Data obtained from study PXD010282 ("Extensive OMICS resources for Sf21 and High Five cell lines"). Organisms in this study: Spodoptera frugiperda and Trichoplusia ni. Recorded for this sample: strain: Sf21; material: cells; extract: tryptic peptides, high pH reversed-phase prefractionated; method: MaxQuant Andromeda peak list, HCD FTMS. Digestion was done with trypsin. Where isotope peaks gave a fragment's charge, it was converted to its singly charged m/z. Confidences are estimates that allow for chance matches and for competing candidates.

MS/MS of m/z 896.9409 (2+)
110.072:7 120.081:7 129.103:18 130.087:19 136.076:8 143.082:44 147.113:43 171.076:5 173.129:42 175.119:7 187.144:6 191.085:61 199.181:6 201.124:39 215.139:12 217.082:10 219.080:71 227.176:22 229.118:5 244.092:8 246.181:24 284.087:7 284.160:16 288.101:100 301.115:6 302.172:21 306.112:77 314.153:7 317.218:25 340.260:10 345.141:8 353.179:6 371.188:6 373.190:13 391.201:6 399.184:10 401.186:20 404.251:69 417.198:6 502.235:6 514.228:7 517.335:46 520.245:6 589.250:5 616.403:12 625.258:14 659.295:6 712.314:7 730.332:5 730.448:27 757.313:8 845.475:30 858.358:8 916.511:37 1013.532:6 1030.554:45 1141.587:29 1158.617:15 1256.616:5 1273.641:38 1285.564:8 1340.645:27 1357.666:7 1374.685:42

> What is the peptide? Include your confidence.
SMSLTDQNADNVLSAVK (0.99)

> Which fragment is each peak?
147.113 is y1 +K, 246.181 is y2 +V, 317.218 is y3 +A, 404.251 is y4 +S, 517.335 is y5 +L, 616.403 is y6 +V, 730.448 is y7 +N, 845.475 is y8 +D, 916.511 is y9 +A, 1030.554 is y10 +N, 1158.617 is y11 +Q, 1273.641 is y12 +D, 1374.685 is y13 +T, 219.080 is b2 +SM, 306.112 is b3 +S, 520.245 is b5 +LT, 129.103 is y1-H2O, 130.087 is y1-NH3, 1013.532 is y10-NH3, 1141.587 is y11-NH3, 1256.616 is y12-NH3, 1357.666 is y13-NH3, 288.101 is b3-H2O, 401.186 is b4-H2O, 502.235 is b5-H2O, 191.085 is a2, 173.129 is internal SL-CO, 187.144 is internal LT-CO, 201.124 is internal SL, 215.139 is internal LT, 217.082 is internal TD, 244.092 is internal DQ, 284.160 is internal SLT-H2O, 301.115 is internal NAD, 302.172 is internal SLT, 345.141 is internal TDQ, 417.198 is internal SLTD